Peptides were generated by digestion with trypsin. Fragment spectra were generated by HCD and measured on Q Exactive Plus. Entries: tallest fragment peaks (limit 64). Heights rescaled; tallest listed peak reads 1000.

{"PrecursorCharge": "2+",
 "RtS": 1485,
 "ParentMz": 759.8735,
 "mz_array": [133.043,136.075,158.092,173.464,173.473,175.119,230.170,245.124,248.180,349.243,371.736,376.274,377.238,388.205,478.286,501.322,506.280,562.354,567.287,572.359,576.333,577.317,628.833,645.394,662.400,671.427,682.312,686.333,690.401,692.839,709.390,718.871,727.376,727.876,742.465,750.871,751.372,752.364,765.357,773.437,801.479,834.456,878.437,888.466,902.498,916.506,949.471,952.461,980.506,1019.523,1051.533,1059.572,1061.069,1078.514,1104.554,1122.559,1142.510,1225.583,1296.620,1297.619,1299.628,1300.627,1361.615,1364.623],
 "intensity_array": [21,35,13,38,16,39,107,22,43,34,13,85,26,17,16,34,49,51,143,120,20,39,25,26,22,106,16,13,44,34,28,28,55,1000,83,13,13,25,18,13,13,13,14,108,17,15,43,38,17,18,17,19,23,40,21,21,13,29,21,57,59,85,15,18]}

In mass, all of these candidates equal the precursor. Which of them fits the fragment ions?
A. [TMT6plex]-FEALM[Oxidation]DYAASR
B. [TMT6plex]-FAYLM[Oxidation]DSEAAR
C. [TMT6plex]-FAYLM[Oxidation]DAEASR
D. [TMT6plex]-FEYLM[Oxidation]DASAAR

A, that is, [TMT6plex]-FEALM[Oxidation]DYAASR.

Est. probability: 99%
Assignments: y1 +R = 175.119 | y5 = 567.287 | y6 +D = 682.312 | y10 = 1142.510 | b1 +[TMT6plex]-F = 377.238 | b2 +E = 506.280 | b3 +A = 577.317 | b4 +L = 690.401 | b6 +M[Oxidation]D = 952.461 | y1-17 = 158.092 | y2-17 = 245.124 | y8-64 = 878.437 | y9-64 = 949.471 | y10-64 = 1078.514 | b5-64 = 773.437 | b6-64 = 888.466 | b7-64 = 1051.533 | b8-64 = 1122.559 | a1 = 349.243 | a2 = 478.286 | prec-64^2 = 727.876 | prec-18^2 = 750.871 | imm(Y) = 136.075 | cleaved tag = 230.170 | prec-18^2 isotope = 751.372